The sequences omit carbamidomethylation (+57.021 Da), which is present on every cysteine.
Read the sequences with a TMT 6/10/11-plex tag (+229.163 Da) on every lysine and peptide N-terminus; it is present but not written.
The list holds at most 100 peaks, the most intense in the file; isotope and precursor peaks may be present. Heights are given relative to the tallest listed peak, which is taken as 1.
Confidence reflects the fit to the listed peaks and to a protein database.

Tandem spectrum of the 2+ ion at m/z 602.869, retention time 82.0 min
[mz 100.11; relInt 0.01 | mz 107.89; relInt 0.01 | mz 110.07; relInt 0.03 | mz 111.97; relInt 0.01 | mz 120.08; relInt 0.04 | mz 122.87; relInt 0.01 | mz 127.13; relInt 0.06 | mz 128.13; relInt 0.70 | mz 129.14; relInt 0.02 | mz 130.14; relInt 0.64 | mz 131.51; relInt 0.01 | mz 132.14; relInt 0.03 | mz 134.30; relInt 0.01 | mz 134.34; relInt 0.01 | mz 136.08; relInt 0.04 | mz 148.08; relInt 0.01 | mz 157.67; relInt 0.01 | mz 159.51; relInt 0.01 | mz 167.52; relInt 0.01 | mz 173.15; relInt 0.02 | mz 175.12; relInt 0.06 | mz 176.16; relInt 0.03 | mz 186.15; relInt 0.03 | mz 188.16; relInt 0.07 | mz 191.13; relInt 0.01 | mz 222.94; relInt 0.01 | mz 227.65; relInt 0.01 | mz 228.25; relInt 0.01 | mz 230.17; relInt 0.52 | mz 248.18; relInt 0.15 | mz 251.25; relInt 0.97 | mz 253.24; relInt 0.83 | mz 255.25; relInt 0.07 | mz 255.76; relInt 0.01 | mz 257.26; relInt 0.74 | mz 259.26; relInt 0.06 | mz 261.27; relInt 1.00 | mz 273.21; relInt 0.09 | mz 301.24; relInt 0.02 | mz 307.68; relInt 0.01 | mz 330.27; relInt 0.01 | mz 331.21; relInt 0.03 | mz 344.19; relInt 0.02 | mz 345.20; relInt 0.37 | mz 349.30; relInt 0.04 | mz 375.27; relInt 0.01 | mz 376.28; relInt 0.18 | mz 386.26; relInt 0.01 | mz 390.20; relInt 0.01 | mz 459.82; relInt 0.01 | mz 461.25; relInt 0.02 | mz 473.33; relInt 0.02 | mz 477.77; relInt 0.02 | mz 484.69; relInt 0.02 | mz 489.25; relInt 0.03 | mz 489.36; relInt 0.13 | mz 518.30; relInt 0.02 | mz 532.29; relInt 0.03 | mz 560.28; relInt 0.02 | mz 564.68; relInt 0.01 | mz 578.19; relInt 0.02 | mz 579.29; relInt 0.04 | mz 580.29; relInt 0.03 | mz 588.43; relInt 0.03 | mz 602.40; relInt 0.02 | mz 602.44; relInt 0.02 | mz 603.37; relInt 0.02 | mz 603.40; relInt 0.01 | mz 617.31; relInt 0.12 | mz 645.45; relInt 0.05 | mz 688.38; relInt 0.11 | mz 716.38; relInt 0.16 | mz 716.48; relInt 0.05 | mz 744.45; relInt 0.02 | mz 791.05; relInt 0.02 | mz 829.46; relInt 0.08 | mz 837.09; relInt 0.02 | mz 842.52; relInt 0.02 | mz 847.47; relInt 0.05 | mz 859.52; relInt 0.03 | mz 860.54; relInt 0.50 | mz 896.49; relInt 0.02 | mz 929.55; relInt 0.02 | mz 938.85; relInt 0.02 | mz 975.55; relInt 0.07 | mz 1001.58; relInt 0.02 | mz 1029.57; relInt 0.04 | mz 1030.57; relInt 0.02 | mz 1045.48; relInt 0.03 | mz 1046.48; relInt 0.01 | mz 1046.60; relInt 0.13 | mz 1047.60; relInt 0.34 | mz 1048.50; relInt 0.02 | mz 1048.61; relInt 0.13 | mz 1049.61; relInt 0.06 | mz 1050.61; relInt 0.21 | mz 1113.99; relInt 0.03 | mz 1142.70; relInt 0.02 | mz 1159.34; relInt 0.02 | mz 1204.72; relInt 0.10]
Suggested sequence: N[Deamidated]GSAGVLK
Confidence: confident, 99%
Modified residues: deamidation on N1 | Monoisotopic mass: 1203.7229 Da | Intensity explained: 39% | Bond coverage: 6 of 7 | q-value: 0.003 | Protein: RING-type E3 ubiquitin transferase (MGAL_10B063918, A0A8B6CCB1) | Protein positions: 944-951 | Organism: Mytilus galloprovincialis
Matched peaks: 127.13 [reporter ion]; 128.13 [reporter ion]; 129.14 [reporter ion]; 130.14 [reporter ion]; 230.17 [whole tag]; 345.20 [b1]; 376.28 [y1]; 461.25 [a3]; 489.25 [b3]; 489.36 [y2]; 532.29 [a4]; 560.28 [b4]; 588.43 [y3]; 617.31 [b5]; 645.45 [y4]; 688.38 [a6]; 716.38 [b6]; 716.48 [y5]; 829.46 [b7]; 842.52 [y7-H2O]; 860.54 [y7]; 1204.72 [parent]

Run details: Sampled organism(s): Mytilus galloprovincialis. The proteins were cleaved with trypsin. Data were collected on LTQ Orbitrap Elite.